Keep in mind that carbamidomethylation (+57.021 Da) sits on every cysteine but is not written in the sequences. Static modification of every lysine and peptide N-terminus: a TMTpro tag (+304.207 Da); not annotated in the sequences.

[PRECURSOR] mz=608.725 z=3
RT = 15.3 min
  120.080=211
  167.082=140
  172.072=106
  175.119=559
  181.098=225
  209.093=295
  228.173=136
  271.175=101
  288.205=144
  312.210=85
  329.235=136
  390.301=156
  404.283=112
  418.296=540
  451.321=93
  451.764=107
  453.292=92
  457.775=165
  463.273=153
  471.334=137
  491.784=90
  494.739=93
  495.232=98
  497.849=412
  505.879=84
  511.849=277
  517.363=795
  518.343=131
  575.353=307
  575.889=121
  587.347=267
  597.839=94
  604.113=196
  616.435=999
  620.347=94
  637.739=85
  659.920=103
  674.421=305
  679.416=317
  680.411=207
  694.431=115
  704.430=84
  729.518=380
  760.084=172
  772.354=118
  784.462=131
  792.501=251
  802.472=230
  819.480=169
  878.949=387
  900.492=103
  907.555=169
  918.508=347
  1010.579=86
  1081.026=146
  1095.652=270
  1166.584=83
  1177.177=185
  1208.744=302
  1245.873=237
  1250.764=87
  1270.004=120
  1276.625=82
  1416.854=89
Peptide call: LVVLIT[Dehydrated]PQVSSLLR (0.85)
Calculated mass: 1823.1569 Da; Source protein: Glycogenin-2 (GYG2, O15488); Protein's organism: Homo sapiens; Precursor neutral mass: 1823.153 Da
Peak labels:
- 175.119: y1
- 181.098: T[Dehydrated]P internal
- 271.175: y2-NH3
- 288.205: y2
- 390.301: a1
- 418.296: b1
- 491.784: y9++
- 517.363: b2
- 575.353: y5
- 616.435: b3
- 674.421: y6
- 729.518: b4
- 784.462: y7-H2O
- 802.472: y7
- 1095.652: y10
- 1208.744: y11

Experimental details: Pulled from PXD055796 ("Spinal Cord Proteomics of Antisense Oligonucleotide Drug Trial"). The biological source of the sample is Homo sapiens. Proteolytic enzyme: trypsin. Peptides were fragmented with HCD and the spectra were recorded on Orbitrap Astral.